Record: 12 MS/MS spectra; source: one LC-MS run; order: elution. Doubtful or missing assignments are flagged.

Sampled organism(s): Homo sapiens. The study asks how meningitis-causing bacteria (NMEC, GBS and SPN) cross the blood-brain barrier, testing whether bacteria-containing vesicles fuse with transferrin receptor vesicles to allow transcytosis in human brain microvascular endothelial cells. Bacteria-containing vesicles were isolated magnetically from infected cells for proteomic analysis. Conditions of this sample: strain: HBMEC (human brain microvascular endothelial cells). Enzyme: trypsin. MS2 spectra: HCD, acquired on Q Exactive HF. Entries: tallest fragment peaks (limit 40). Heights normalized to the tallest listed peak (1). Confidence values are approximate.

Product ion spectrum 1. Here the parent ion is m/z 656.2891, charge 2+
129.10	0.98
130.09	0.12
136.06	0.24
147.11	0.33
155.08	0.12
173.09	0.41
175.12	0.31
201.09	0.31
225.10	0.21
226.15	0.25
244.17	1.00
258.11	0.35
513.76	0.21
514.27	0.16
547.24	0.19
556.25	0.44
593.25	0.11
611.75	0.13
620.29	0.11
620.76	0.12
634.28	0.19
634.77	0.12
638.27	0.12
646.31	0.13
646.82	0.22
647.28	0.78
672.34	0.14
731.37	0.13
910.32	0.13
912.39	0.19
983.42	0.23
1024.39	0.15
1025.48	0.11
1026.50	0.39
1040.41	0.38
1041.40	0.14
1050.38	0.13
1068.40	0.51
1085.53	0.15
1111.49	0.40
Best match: AEGAATEEEGTPK + a sodium ion in place of a proton (+21.982 Da) (site open) (0.90)
Ion assignments:
129.10	0.98 y1-H2O
130.09	0.12 y1-NH3
136.06	0.24 n/a
147.11	0.33 y1
155.08	0.12 n/a
173.09	0.41 a2
175.12	0.31 n/a
201.09	0.31 b2
225.10	0.21 n/a
226.15	0.25 y2-H2O
244.17	1.00 y2
258.11	0.35 b3
513.76	0.21 n/a
514.27	0.16 n/a
547.24	0.19 y11-H2O^2+
556.25	0.44 y11^2+
593.25	0.11 n/a
611.75	0.13 n/a
620.29	0.11 n/a
620.76	0.12 y12^2+
634.28	0.19 n/a
634.77	0.12 n/a
638.27	0.12 n/a
646.31	0.13 n/a
646.82	0.22 n/a
647.28	0.78 p-H2O^2+
672.34	0.14 n/a
731.37	0.13 n/a
910.32	0.13 n/a
912.39	0.19 y8
983.42	0.23 y9
1024.39	0.15 n/a
1025.48	0.11 n/a
1026.50	0.39 n/a
1040.41	0.38 a11
1041.40	0.14 n/a
1050.38	0.13 n/a
1068.40	0.51 b11
1085.53	0.15 n/a
1111.49	0.40 y11

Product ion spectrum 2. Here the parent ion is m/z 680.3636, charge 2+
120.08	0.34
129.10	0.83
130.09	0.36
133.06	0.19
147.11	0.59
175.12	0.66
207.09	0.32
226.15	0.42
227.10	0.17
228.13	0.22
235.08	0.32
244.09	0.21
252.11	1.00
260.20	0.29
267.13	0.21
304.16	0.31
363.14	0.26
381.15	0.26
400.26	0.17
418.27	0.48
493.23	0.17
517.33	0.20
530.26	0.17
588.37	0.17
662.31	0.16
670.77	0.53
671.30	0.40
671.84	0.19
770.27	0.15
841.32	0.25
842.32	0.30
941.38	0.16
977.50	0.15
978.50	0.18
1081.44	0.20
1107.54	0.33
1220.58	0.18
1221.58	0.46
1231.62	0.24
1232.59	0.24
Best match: KPTLDKPSPETF (0.70); or anything else (0.30)
Ion assignments:
120.08	0.34 imm F
129.10	0.83 n/a
130.09	0.36 n/a
133.06	0.19 n/a
147.11	0.59 n/a
175.12	0.66 n/a
207.09	0.32 n/a
226.15	0.42 b2
227.10	0.17 n/a
228.13	0.22 n/a
235.08	0.32 n/a
244.09	0.21 n/a
252.11	1.00 n/a
260.20	0.29 n/a
267.13	0.21 y2
304.16	0.31 n/a
363.14	0.26 n/a
381.15	0.26 n/a
400.26	0.17 n/a
418.27	0.48 n/a
493.23	0.17 y4
517.33	0.20 n/a
530.26	0.17 n/a
588.37	0.17 n/a
662.31	0.16 n/a
670.77	0.53 n/a
671.30	0.40 n/a
671.84	0.19 p-NH3^2+
770.27	0.15 n/a
841.32	0.25 n/a
842.32	0.30 n/a
941.38	0.16 n/a
977.50	0.15 n/a
978.50	0.18 n/a
1081.44	0.20 n/a
1107.54	0.33 n/a
1220.58	0.18 n/a
1221.58	0.46 n/a
1231.62	0.24 y11
1232.59	0.24 n/a

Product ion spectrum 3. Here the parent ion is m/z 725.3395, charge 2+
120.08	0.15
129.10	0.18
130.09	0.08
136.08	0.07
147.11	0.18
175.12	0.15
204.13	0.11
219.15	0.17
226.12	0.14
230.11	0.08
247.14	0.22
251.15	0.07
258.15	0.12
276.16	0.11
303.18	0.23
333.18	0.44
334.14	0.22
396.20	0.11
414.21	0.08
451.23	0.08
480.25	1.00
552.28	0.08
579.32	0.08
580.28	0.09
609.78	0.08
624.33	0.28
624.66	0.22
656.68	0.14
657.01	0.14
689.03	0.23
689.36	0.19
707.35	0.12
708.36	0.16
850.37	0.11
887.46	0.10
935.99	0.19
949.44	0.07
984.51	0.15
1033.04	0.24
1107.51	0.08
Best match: VDQSAVGFEYQGK plus a sodium ion in place of a proton (+21.982 Da), site not determined (0.40); or anything else (0.60)
Ion assignments:
120.08	0.15 imm F
129.10	0.18 y1-H2O
130.09	0.08 y1-NH3
136.08	0.07 imm Y
147.11	0.18 y1
175.12	0.15 n/a
204.13	0.11 y2
219.15	0.17 n/a
226.12	0.14 n/a
230.11	0.08 n/a
247.14	0.22 n/a
251.15	0.07 n/a
258.15	0.12 n/a
276.16	0.11 n/a
303.18	0.23 n/a
333.18	0.44 n/a
334.14	0.22 n/a
396.20	0.11 n/a
414.21	0.08 n/a
451.23	0.08 n/a
480.25	1.00 n/a
552.28	0.08 n/a
579.32	0.08 n/a
580.28	0.09 n/a
609.78	0.08 y11-NH3^2+
624.33	0.28 n/a
624.66	0.22 n/a
656.68	0.14 n/a
657.01	0.14 n/a
689.03	0.23 n/a
689.36	0.19 n/a
707.35	0.12 n/a
708.36	0.16 n/a
850.37	0.11 y7
887.46	0.10 n/a
935.99	0.19 n/a
949.44	0.07 y8
984.51	0.15 n/a
1033.04	0.24 n/a
1107.51	0.08 y10

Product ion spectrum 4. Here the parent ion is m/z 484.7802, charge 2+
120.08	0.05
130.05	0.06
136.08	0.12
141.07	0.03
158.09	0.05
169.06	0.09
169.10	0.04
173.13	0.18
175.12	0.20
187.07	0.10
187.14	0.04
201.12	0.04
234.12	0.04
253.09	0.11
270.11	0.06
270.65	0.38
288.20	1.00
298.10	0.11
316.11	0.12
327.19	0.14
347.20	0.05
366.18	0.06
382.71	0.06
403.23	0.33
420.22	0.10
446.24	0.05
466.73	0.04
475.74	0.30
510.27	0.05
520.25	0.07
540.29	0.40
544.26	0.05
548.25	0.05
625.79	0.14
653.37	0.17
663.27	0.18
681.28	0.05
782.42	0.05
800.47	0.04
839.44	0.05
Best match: PALQIPSSR (0.30); or anything else (0.70)
Ion assignments:
120.08	0.05 n/a
130.05	0.06 n/a
136.08	0.12 n/a
141.07	0.03 n/a
158.09	0.05 y1-NH3
169.06	0.09 n/a
169.10	0.04 b2
173.13	0.18 n/a
175.12	0.20 y1
187.07	0.10 n/a
187.14	0.04 n/a
201.12	0.04 n/a
234.12	0.04 n/a
253.09	0.11 n/a
270.11	0.06 n/a
270.65	0.38 n/a
288.20	1.00 n/a
298.10	0.11 n/a
316.11	0.12 n/a
327.19	0.14 n/a
347.20	0.05 n/a
366.18	0.06 n/a
382.71	0.06 n/a
403.23	0.33 n/a
420.22	0.10 n/a
446.24	0.05 y4
466.73	0.04 n/a
475.74	0.30 n/a
510.27	0.05 n/a
520.25	0.07 n/a
540.29	0.40 n/a
544.26	0.05 n/a
548.25	0.05 n/a
625.79	0.14 n/a
653.37	0.17 n/a
663.27	0.18 n/a
681.28	0.05 n/a
782.42	0.05 n/a
800.47	0.04 y7
839.44	0.05 n/a

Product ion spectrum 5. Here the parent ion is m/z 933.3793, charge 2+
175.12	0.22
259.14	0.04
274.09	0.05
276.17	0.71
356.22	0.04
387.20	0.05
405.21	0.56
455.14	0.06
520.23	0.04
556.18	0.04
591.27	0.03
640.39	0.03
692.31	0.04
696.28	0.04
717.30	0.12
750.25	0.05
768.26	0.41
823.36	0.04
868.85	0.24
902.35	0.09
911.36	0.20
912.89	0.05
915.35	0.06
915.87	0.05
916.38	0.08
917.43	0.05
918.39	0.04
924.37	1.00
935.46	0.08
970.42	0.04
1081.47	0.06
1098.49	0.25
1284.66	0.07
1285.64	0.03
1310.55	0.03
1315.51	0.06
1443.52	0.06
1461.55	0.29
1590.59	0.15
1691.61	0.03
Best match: ESSETPDQFMTADETR with a sodium ion in place of a proton (+21.982 Da); the site is not settled (0.90)
Ion assignments:
175.12	0.22 y1
259.14	0.04 y2-NH3
274.09	0.05 n/a
276.17	0.71 y2
356.22	0.04 n/a
387.20	0.05 y3-H2O
405.21	0.56 y3
455.14	0.06 b4
520.23	0.04 y4
556.18	0.04 b5
591.27	0.03 y5
640.39	0.03 n/a
692.31	0.04 y6
696.28	0.04 n/a
717.30	0.12 n/a
750.25	0.05 b7-H2O
768.26	0.41 b7
823.36	0.04 y7
868.85	0.24 y15^2+
902.35	0.09 n/a
911.36	0.20 n/a
912.89	0.05 n/a
915.35	0.06 n/a
915.87	0.05 n/a
916.38	0.08 n/a
917.43	0.05 n/a
918.39	0.04 n/a
924.37	1.00 p-H2O^2+
935.46	0.08 n/a
970.42	0.04 y8
1081.47	0.06 y9-NH3
1098.49	0.25 y9
1284.66	0.07 n/a
1285.64	0.03 n/a
1310.55	0.03 y11
1315.51	0.06 n/a
1443.52	0.06 b13-H2O
1461.55	0.29 b13
1590.59	0.15 b14
1691.61	0.03 b15

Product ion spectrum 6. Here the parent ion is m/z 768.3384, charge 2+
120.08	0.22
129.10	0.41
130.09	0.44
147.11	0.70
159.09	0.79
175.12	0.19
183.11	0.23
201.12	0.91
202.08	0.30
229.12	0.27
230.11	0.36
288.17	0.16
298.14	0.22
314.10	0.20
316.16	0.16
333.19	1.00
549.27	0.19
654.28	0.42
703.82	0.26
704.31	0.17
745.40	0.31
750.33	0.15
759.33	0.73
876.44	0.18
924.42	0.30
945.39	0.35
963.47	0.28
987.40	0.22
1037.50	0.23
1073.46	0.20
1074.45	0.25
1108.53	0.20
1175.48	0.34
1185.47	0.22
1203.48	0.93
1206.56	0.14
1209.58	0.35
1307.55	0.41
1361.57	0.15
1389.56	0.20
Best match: EVSFQSTGESEWK with a sodium ion in place of a proton (+21.982 Da); the site is not settled (0.90)
Ion assignments:
120.08	0.22 imm F
129.10	0.41 y1-H2O
130.09	0.44 y1-NH3
147.11	0.70 y1
159.09	0.79 imm W
175.12	0.19 n/a
183.11	0.23 n/a
201.12	0.91 a2
202.08	0.30 n/a
229.12	0.27 b2
230.11	0.36 n/a
288.17	0.16 n/a
298.14	0.22 b3-H2O
314.10	0.20 n/a
316.16	0.16 y2-NH3
333.19	1.00 y2
549.27	0.19 y4
654.28	0.42 y11^2+
703.82	0.26 y12^2+
704.31	0.17 n/a
745.40	0.31 n/a
750.33	0.15 n/a
759.33	0.73 p-H2O^2+
876.44	0.18 n/a
924.42	0.30 n/a
945.39	0.35 y8
963.47	0.28 n/a
987.40	0.22 b9
1037.50	0.23 n/a
1073.46	0.20 y9
1074.45	0.25 y9 13C
1108.53	0.20 n/a
1175.48	0.34 a11
1185.47	0.22 b11-H2O
1203.48	0.93 b11
1206.56	0.14 n/a
1209.58	0.35 n/a
1307.55	0.41 y11
1361.57	0.15 a12
1389.56	0.20 b12

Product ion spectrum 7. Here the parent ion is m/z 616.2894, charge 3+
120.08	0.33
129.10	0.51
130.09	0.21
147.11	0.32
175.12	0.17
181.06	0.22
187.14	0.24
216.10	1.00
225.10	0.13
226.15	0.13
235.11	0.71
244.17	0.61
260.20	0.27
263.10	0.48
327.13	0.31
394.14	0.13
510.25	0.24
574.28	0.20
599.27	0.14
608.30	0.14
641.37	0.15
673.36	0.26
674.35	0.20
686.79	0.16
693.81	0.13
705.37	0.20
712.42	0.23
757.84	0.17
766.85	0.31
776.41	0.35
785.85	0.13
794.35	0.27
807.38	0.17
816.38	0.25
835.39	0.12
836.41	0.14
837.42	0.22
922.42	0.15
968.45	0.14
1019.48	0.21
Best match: SQVFSTAADGQTQVEIK plus a calcium ion in place of two protons (+37.947 Da), site not determined (0.40); or anything else (0.60)
Ion assignments:
120.08	0.33 imm F
129.10	0.51 y1-H2O
130.09	0.21 y1-NH3
147.11	0.32 y1
175.12	0.17 n/a
181.06	0.22 n/a
187.14	0.24 n/a
216.10	1.00 b2
225.10	0.13 n/a
226.15	0.13 n/a
235.11	0.71 n/a
244.17	0.61 n/a
260.20	0.27 y2
263.10	0.48 n/a
327.13	0.31 n/a
394.14	0.13 n/a
510.25	0.24 n/a
574.28	0.20 n/a
599.27	0.14 y11^2+
608.30	0.14 n/a
641.37	0.15 n/a
673.36	0.26 n/a
674.35	0.20 n/a
686.79	0.16 n/a
693.81	0.13 n/a
705.37	0.20 n/a
712.42	0.23 n/a
757.84	0.17 y14-H2O^2+
766.85	0.31 y14^2+
776.41	0.35 n/a
785.85	0.13 n/a
794.35	0.27 n/a
807.38	0.17 y15-H2O^2+
816.38	0.25 y15^2+
835.39	0.12 n/a
836.41	0.14 n/a
837.42	0.22 n/a
922.42	0.15 n/a
968.45	0.14 n/a
1019.48	0.21 n/a

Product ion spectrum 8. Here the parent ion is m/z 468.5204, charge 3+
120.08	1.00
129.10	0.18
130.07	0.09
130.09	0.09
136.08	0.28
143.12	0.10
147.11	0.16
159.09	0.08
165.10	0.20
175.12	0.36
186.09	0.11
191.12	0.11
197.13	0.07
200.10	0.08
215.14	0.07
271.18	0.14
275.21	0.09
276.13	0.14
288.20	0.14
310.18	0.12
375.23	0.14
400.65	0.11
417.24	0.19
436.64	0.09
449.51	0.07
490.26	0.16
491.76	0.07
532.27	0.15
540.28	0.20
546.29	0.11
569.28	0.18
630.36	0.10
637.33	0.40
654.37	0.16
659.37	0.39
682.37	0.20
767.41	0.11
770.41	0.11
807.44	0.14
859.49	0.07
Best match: GSTDNLMDDIER + a calcium ion in place of two protons (+37.947 Da) (site open) (0.40); or anything else (0.60)
Ion assignments:
120.08	1.00 n/a
129.10	0.18 n/a
130.07	0.09 n/a
130.09	0.09 n/a
136.08	0.28 n/a
143.12	0.10 n/a
147.11	0.16 n/a
159.09	0.08 n/a
165.10	0.20 n/a
175.12	0.36 y1
186.09	0.11 n/a
191.12	0.11 n/a
197.13	0.07 n/a
200.10	0.08 n/a
215.14	0.07 n/a
271.18	0.14 n/a
275.21	0.09 n/a
276.13	0.14 n/a
288.20	0.14 n/a
310.18	0.12 n/a
375.23	0.14 n/a
400.65	0.11 n/a
417.24	0.19 y3
436.64	0.09 n/a
449.51	0.07 y11^3+
490.26	0.16 n/a
491.76	0.07 n/a
532.27	0.15 y4
540.28	0.20 n/a
546.29	0.11 n/a
569.28	0.18 n/a
630.36	0.10 n/a
637.33	0.40 n/a
654.37	0.16 n/a
659.37	0.39 n/a
682.37	0.20 n/a
767.41	0.11 n/a
770.41	0.11 n/a
807.44	0.14 n/a
859.49	0.07 n/a

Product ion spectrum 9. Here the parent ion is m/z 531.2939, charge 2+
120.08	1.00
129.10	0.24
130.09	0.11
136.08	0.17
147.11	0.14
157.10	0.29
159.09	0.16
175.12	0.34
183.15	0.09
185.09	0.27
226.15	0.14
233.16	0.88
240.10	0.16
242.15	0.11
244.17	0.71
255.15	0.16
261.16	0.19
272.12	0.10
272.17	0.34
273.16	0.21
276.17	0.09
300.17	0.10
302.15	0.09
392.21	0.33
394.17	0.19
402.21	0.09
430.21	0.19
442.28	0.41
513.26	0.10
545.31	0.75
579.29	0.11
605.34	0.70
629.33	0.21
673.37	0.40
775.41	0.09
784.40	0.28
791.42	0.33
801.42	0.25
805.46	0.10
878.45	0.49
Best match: FLQGAPGFPK (0.99)
Ion assignments:
120.08	1.00 imm F
129.10	0.24 y1-H2O
130.09	0.11 y1-NH3
136.08	0.17 n/a
147.11	0.14 y1
157.10	0.29 n/a
159.09	0.16 n/a
175.12	0.34 n/a
183.15	0.09 n/a
185.09	0.27 n/a
226.15	0.14 y2-H2O
233.16	0.88 a2
240.10	0.16 n/a
242.15	0.11 internal LQ
244.17	0.71 y2
255.15	0.16 n/a
261.16	0.19 b2
272.12	0.10 n/a
272.17	0.34 n/a
273.16	0.21 y5^2+
276.17	0.09 n/a
300.17	0.10 n/a
302.15	0.09 internal PGF
392.21	0.33 n/a
394.17	0.19 n/a
402.21	0.09 n/a
430.21	0.19 n/a
442.28	0.41 n/a
513.26	0.10 n/a
545.31	0.75 y5
579.29	0.11 n/a
605.34	0.70 n/a
629.33	0.21 n/a
673.37	0.40 y7
775.41	0.09 n/a
784.40	0.28 y8-NH3
791.42	0.33 n/a
801.42	0.25 y8
805.46	0.10 n/a
878.45	0.49 n/a

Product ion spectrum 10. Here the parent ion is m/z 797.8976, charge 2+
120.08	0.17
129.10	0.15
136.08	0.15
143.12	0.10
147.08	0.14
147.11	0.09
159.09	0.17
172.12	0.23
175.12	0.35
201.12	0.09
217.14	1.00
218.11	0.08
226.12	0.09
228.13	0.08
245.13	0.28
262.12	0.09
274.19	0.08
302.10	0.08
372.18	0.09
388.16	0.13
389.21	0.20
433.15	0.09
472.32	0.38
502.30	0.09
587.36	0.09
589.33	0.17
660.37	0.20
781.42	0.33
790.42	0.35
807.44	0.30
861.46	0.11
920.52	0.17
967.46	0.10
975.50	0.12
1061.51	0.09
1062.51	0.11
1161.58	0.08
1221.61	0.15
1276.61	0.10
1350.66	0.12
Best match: MIEDGEIFASINQK (0.99)
Ion assignments:
120.08	0.17 imm F
129.10	0.15 y1-H2O
136.08	0.15 n/a
143.12	0.10 n/a
147.08	0.14 n/a
147.11	0.09 y1
159.09	0.17 n/a
172.12	0.23 n/a
175.12	0.35 n/a
201.12	0.09 internal SI
217.14	1.00 a2
218.11	0.08 n/a
226.12	0.09 n/a
228.13	0.08 internal IN
245.13	0.28 b2
262.12	0.09 n/a
274.19	0.08 n/a
302.10	0.08 internal EDG
372.18	0.09 y3-NH3
388.16	0.13 n/a
389.21	0.20 y3
433.15	0.09 n/a
472.32	0.38 n/a
502.30	0.09 y4
587.36	0.09 n/a
589.33	0.17 y5
660.37	0.20 y6
781.42	0.33 n/a
790.42	0.35 y7-NH3
807.44	0.30 y7
861.46	0.11 n/a
920.52	0.17 y8
967.46	0.10 n/a
975.50	0.12 n/a
1061.51	0.09 n/a
1062.51	0.11 n/a
1161.58	0.08 n/a
1221.61	0.15 y11
1276.61	0.10 n/a
1350.66	0.12 y12

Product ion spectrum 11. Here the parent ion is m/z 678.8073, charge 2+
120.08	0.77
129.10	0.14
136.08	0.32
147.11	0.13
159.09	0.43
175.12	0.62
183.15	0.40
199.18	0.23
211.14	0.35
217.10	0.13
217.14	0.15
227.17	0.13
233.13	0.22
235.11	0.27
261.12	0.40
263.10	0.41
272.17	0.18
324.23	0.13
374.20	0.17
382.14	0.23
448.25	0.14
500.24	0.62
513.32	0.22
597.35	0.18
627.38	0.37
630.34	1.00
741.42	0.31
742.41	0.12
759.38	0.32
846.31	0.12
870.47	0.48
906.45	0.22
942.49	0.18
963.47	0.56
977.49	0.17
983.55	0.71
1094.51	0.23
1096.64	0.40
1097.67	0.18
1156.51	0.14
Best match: FDMGFEPQVMR (0.99)
Ion assignments:
120.08	0.77 imm F
129.10	0.14 n/a
136.08	0.32 n/a
147.11	0.13 n/a
159.09	0.43 n/a
175.12	0.62 y1
183.15	0.40 n/a
199.18	0.23 n/a
211.14	0.35 n/a
217.10	0.13 n/a
217.14	0.15 n/a
227.17	0.13 n/a
233.13	0.22 n/a
235.11	0.27 a2
261.12	0.40 n/a
263.10	0.41 b2
272.17	0.18 n/a
324.23	0.13 n/a
374.20	0.17 n/a
382.14	0.23 n/a
448.25	0.14 n/a
500.24	0.62 n/a
513.32	0.22 n/a
597.35	0.18 n/a
627.38	0.37 n/a
630.34	1.00 y5
741.42	0.31 n/a
742.41	0.12 n/a
759.38	0.32 y6
846.31	0.12 n/a
870.47	0.48 n/a
906.45	0.22 y7
942.49	0.18 n/a
963.47	0.56 y8
977.49	0.17 n/a
983.55	0.71 n/a
1094.51	0.23 y9
1096.64	0.40 n/a
1097.67	0.18 n/a
1156.51	0.14 n/a

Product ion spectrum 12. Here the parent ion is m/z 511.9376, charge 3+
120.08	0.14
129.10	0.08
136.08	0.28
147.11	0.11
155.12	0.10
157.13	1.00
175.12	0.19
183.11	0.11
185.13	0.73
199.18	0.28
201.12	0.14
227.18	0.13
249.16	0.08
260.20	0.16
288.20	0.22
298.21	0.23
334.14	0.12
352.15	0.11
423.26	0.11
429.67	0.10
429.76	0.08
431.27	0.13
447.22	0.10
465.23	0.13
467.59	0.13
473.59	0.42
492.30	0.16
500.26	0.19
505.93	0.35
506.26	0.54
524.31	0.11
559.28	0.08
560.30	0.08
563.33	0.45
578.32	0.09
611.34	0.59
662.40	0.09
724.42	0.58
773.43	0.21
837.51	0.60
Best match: not identified